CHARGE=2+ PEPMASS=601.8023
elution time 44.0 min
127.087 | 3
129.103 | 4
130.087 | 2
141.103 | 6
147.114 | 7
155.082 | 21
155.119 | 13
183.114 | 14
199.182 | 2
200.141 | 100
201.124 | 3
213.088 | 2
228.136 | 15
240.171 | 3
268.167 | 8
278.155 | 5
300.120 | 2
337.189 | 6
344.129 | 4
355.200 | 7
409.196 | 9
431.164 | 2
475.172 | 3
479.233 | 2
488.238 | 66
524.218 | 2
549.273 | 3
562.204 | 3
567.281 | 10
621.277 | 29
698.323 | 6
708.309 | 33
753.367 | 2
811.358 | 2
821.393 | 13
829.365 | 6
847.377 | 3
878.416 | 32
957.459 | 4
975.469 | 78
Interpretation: NIPGISPDMMK
Probability correct: 99%
PTMs: none | Molecular formula: C51H87N13O16S2 | Monoisotopic mass: 1201.5835 Da | Precursor error: +5.4 ppm | Explained intensity: 90% | Backbone bonds with an ion: 8 of 10 | Protein: Kelch-like protein 10 (KLHL10, Q6JEL2) | Protein positions: 81-91 | Order not fixed by the main ion series: N1-I2, P7-D8
Identified fragments: 127.087 (internal-PG-CO), 129.103 (y1-H2O), 130.087 (y1-NH3), 147.114 (y1), 155.082 (internal-PG), 183.114 (internal-IS-H2O), 200.141 (a2), 201.124 (internal-IS), 213.088 (internal-PD), 228.136 (b2), 268.167 (internal-IPG), 278.155 (y2), 300.120 (internal-SPD), 344.129 (internal-PDM), 355.200 (internal-PGIS), 409.196 (y3), 431.164 (internal-SPDM), 475.172 (internal-PDMM), 479.233 (y9-H2O++), 488.238 (y9++), 567.281 (internal-PGISPD), 621.277 (y5), 708.309 (y6), 821.393 (y7), 878.416 (y8), 957.459 (y9-H2O), 975.469 (y9)

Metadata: Sample species: Homo sapiens. Spectra were acquired by HCD fragmentation.